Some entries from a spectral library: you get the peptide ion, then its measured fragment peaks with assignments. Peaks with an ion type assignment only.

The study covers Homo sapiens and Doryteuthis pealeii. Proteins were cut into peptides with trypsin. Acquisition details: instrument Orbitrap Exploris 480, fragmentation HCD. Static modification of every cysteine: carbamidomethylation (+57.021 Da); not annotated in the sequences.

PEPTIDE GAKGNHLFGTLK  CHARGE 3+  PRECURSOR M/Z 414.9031
[130.086, 93](y1-NH3) [147.112, 91](y1) [159.076, 13](int(GT)) [177.102, 10](int(FG-CO)) [200.139, 12](int(AK)) [205.096, 11](int(FG)) [240.134, 10](b3-NH3) [242.186, 9](y2-H2O) [260.196, 32](y2) [283.144, 77](b6++)
[288.133, 28](int(FGT-H2O)) [306.143, 33](int(FGT)) [309.129, 12](int(GNH)) [339.686, 10](b7++) [400.255, 11](y4-H2O) [413.222, 11](b8++) [418.264, 26](y4) [419.224, 18](int(LFGT)) [422.214, 14](int(GNHL)) [428.224, 22](b5)
[437.224, 16](int(KGNH)) [441.730, 9](b9++) [483.251, 18](b10-H2O++) [485.259, 17](y9-NH3++) [493.773, 25](y9++) [537.286, 21](a6) [548.258, 16](b6-NH3) [557.820, 10](y10++) [565.282, 94](b6) [565.333, 100](y5)
Match probability: 99%